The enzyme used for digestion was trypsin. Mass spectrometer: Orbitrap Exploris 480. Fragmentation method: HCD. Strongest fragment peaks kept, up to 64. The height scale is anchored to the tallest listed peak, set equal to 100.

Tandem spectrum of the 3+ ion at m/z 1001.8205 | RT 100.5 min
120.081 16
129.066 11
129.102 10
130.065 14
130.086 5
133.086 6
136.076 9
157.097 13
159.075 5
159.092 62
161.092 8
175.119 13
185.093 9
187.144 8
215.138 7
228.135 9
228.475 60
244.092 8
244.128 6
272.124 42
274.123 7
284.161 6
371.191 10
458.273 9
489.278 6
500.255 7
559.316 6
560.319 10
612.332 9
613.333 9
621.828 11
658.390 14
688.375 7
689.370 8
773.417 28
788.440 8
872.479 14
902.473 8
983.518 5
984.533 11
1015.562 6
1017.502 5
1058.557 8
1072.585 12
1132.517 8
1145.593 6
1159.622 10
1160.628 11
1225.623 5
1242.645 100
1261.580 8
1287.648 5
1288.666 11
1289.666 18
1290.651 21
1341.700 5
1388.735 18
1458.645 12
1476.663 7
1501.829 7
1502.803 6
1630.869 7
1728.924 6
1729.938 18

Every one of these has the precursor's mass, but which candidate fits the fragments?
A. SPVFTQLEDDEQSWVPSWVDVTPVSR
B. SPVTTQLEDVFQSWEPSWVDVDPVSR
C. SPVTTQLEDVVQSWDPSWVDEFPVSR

It's A: SPVFTQLEDDEQSWVPSWVDVTPVSR. Matched fragment ions of the b and y series: 18 for A, 4 for B and 4 for C.

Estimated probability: 0.99
Ions assigned:
120.08 immonium F
157.10 a2
159.09 immonium W
175.12 y1
185.09 b2
284.16 b3
371.19 int QLE
458.27 y4
559.32 y5
621.83 y11^2+
658.39 y6
773.42 b7
872.48 y8
902.47 b8
1017.50 b9
1058.56 y9
1132.52 b10
1145.59 y10
1225.62 y11-NH3
1242.65 y11
1261.58 b11
1341.70 y12
1458.65 b13-H2O
1476.66 b13